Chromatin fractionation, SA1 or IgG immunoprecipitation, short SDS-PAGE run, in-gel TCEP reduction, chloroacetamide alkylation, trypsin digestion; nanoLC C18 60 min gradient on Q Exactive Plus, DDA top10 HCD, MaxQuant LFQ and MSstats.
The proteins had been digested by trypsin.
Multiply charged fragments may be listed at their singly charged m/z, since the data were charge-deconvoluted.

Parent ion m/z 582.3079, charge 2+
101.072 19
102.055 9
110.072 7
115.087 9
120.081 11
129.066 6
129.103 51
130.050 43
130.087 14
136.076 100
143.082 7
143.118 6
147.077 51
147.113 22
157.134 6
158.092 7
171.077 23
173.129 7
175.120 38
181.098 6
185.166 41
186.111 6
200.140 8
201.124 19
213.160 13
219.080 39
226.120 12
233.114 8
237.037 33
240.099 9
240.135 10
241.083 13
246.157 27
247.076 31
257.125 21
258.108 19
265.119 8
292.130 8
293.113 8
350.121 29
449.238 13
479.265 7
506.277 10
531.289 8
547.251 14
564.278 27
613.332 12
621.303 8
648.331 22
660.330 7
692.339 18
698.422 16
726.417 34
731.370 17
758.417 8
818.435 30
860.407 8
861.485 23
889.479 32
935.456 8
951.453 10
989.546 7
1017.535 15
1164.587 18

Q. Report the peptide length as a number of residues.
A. The peptide has 9 residues.

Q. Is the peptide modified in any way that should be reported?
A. No modification to report.

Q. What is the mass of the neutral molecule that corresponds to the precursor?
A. Neutral mass: 1162.601 Da; formula: (m/z − 1.00728) × 2.

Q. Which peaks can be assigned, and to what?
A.
147.077  y1
951.453  y7
213.160  b2
613.332  b5
726.417  b6
889.479  b7
1017.535  b8
129.066  y1-H2O
130.050  y1-NH3
257.125  y2-H2O
258.108  y2-NH3
185.166  a2
698.422  a6
861.485  a7
989.546  a8
101.072  imm. Q
102.055  imm. E
136.076  imm. Y

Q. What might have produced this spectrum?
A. VIDRELYQQ
How sure: secure
Not ruled out: none

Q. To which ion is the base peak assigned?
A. That's imm. Y at m/z 136.076, in other words the immonium ion of tyrosine.

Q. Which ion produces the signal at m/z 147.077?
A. m/z 147.077, ion y1, the last residue (Q), charge 1+.

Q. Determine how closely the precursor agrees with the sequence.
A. m/z (calc) = 582.3064; error = +2.6 ppm.